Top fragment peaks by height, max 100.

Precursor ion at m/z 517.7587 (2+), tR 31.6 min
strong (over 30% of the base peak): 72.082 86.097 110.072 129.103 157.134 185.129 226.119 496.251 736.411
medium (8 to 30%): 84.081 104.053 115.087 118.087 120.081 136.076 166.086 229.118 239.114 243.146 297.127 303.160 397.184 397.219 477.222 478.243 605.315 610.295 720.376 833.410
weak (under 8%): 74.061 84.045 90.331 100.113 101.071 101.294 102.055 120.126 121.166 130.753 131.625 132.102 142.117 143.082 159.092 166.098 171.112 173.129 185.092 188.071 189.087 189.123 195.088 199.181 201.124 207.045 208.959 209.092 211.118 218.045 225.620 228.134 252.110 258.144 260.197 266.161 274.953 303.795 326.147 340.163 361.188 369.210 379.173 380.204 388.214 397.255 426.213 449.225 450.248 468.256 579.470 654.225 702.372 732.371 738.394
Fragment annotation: immonium V (72.082) | immonium T (74.061) | immonium K-NH3 (84.081) | immonium M (104.053) | immonium H (110.072) | immonium F (120.081) | y1 (166.086) | a2 (211.118) | b2 (239.114) | internal SAV (258.144) | y2 (297.127) | b3 (326.147) | b7-NH3^2 (361.188) | b4-H2O (379.173) | b4 (397.184) | b8-H2O^2 (426.213) | y8^2 (449.225) | a5 (468.256) | b5-H2O (478.243) | b5 (496.251) | b6 (610.295) | b7-H2O (720.376) | b7 (738.394)
Leading candidate: HTSAVNKMF [99%]
Modifications: none
Chemical formula: C45H71N13O13S
Monoisotopic mass: 1033.5015 Da
Protein: F-box only protein 4 (FBXO4, Q9UKT5)
Order not shown by the fragments: none

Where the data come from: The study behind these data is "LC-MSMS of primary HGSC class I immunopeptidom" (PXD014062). In terms of species, the sample is from Homo sapiens. Sample conditions: material: ovarian tumor tissue; clinical group: high-grade serous ovarian carcinoma; extract: MHC class I immunoprecipitated peptides (W6/32). Undigested sample; no protease applied. MS instrument: Q Exactive HF.